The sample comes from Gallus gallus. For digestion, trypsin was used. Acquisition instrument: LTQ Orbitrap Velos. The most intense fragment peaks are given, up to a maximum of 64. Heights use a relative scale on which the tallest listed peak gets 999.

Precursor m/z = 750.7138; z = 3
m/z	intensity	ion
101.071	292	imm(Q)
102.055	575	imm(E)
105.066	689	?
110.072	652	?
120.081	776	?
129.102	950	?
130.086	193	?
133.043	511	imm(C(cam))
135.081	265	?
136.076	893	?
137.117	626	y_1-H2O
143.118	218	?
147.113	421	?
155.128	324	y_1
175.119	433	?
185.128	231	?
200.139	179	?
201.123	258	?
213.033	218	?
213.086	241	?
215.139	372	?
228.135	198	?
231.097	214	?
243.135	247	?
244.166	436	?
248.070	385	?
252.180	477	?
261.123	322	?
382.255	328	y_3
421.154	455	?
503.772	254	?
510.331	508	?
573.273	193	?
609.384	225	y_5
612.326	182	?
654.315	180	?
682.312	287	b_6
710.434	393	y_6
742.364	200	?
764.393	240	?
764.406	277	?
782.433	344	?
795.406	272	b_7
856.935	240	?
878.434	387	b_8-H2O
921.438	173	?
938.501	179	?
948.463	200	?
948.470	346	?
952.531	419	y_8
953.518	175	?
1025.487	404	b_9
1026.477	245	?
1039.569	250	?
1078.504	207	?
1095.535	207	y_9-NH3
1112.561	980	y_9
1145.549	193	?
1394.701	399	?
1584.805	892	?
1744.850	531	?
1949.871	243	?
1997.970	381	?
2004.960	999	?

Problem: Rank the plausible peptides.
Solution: SEK[Label:13C(6)15N(2)]EEALTEIC[Carbamidomethyl]NQTNINLK[Label:13C(6)15N(2)]
How sure: secure

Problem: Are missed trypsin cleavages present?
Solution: Count: 0.

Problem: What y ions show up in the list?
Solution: y1, y3, y5, y6, y8 and y9.

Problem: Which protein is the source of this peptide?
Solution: Marker of proliferation Ki-67 (MKI67, A0A8V0XI12), residues 461 to 479.